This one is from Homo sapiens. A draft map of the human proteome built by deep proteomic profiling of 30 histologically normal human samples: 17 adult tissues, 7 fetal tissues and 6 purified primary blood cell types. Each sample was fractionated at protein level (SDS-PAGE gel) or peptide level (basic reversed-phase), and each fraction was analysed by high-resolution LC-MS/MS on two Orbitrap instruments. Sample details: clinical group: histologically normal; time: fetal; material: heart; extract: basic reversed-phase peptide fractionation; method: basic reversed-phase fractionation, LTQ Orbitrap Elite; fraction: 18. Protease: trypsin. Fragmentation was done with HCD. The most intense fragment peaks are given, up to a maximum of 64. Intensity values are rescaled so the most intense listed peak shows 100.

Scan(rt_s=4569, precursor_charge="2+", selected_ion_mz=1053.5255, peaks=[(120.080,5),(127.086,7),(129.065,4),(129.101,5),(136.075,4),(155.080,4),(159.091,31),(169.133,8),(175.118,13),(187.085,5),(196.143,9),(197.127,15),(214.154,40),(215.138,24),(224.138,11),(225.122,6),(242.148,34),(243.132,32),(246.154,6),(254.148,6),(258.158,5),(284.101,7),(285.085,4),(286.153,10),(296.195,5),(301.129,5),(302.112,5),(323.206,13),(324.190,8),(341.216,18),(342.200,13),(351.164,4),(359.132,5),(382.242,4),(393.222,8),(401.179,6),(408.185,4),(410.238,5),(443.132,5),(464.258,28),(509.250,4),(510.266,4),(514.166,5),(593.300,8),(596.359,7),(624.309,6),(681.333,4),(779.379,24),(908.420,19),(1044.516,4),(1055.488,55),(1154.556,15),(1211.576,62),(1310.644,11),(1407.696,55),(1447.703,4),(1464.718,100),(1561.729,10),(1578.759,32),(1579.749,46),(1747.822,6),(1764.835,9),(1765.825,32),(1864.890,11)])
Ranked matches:
1. QIVWN[+0.9840]GPVGVFEWEAFAR: firm, 98%
Formula: C101H140N24O26; Calculated monoisotopic mass: 2105.0371 Da; Mass error: -0.3 ppm; Bonds covered: 16 of 17; Source protein: Phosphoglycerate kinase 1 (PGK1, P00558); Location: 333-350; Protein's organism: Homo sapiens; Residues the ladder does not order: Q1-I2
Matched peaks:
1464.718  y13
1211.576  y10
1055.488  y8
1407.696  y12
1579.749  y14
214.154  a2
242.148  b2
1765.825  y15
159.091  imm. W
464.258  y4
779.379  y6
908.420  y7
341.216  b3
197.127  PV internal
1154.556  y9
323.206  b3-H2O
175.118  y1
1310.644  y11
224.138  b2-H2O
1864.890  y16
286.153  VW internal
1561.729  y14-H2O
324.190  b3-NH3
593.300  y5
393.222  y3
169.133  PV-CO internal
127.086  GP-CO internal
246.154  y2
624.309  b5-H2O
225.122  b2-NH3
1747.822  y15-H2O
254.148  GPV internal
401.179  VWN[+0.9840] internal
258.158  VW-CO internal
302.112  WN[+0.9840] internal
120.080  imm. F
359.132  WN[+0.9840]G internal
1447.703  y13-NH3
681.333  b6-H2O
1044.516  precursor-H2O²⁺
510.266  b4-NH3
155.080  GP internal